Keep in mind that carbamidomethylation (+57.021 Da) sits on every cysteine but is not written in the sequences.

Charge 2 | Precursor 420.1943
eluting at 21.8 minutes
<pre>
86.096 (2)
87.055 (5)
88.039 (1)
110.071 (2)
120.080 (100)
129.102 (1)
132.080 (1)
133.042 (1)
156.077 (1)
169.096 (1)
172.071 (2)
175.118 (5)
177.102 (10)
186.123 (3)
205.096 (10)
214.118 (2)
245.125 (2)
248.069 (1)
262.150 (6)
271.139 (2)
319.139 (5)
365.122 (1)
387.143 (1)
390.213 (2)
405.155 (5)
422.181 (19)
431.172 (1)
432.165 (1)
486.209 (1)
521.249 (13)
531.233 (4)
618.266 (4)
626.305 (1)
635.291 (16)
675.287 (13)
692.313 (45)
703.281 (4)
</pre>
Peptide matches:
1. FGNVCSR, probability 0.99
Modified residues: only the fixed ones | Matched intensity: 91% | Backbone bonds with an ion: 6 of 6 | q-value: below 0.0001 | Observed mass: 838.374 Da
Peak assignments:
87.055	immonium N
120.080	immonium F
133.042	immonium C(cam)
172.071	internal GN
175.118	y1
177.102	a2
186.123	internal NV-CO
205.096	b2
214.118	internal NV
245.125	y2-NH3
248.069	internal CS
262.150	y2
271.139	internal GNV
319.139	b3
405.155	y3-NH3
422.181	y3
431.172	internal GNVC
521.249	y4
618.266	y5-NH3
635.291	y5
675.287	y6-NH3
692.313	y6

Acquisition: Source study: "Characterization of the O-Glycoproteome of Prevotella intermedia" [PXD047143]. In terms of species, the sample is from Prevotella intermedia ATCC 25611 = DSM 20706. Prevotella intermedia was fractionated into membrane, soluble, detergent-extracted inner membrane and outer membrane vesicle samples to characterise its O-glycoproteome. Some membrane and vesicle samples were partially deglycosylated with trifluoromethanesulfonic acid. Proteins were separated by SDS-PAGE into 12 gel segments, digested and analysed by LC-MS/MS. Recorded for this sample: strain: ATCC 25611. The proteins were cleaved with trypsin. The peptides were measured on Orbitrap Fusion Lumos.